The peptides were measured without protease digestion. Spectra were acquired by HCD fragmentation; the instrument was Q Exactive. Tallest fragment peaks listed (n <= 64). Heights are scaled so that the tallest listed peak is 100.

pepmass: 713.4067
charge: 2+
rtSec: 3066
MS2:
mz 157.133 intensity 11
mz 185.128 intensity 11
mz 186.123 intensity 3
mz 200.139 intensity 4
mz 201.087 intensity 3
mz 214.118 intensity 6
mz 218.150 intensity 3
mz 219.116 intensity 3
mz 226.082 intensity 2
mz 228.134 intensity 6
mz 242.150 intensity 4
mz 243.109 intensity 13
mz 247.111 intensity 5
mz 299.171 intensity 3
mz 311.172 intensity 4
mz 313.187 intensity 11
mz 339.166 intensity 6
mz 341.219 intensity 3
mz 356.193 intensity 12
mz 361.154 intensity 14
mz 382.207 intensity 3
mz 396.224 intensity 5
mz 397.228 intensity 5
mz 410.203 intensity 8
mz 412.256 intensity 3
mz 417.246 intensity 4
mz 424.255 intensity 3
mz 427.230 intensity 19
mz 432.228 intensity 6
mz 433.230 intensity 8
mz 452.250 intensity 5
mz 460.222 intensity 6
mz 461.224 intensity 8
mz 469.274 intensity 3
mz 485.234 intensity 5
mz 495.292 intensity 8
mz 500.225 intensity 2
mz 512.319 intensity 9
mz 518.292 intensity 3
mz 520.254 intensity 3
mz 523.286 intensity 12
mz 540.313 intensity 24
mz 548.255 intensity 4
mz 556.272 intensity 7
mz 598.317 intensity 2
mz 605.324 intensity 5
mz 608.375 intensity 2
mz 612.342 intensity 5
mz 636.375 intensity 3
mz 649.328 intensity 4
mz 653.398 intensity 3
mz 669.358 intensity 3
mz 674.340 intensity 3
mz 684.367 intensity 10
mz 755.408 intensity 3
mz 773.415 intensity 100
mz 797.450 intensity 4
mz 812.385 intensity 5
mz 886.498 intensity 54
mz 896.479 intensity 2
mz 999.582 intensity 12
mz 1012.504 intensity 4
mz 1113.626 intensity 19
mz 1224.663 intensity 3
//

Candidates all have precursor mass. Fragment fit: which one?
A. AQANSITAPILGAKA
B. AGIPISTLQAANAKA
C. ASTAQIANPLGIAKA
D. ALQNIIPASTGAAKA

The answer is D, ALQNIIPASTGAAKA. The matched b and y ions number 1 for A, 2 for B, 1 for C and 13 for D.

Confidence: high
Annotated peaks: 157.133 (a2+), 185.128 (b2+), 200.139 (y2-H2O+), 218.150 (y2+), 228.134 (int. NI), 242.150 (int. LQ), 243.109 (int. QN), 313.187 (b3+), 341.219 (int. NII), 356.193 (int. LQN), 410.203 (b4-NH3+), 417.246 (y5+), 427.230 (b4+), 469.274 (int. LQNI), 485.234 (int. PASTGA), 512.319 (a5+), 518.292 (y6+), 523.286 (b5-NH3+), 540.313 (b5+), 605.324 (y7+), 612.342 (y13-H2O++), 636.375 (b6-NH3+), 653.398 (b6+), 755.408 (y9-H2O+), 773.415 (y9+), 886.498 (y10+), 999.582 (y11+), 1113.626 (y12+), 1224.663 (y13-NH3+)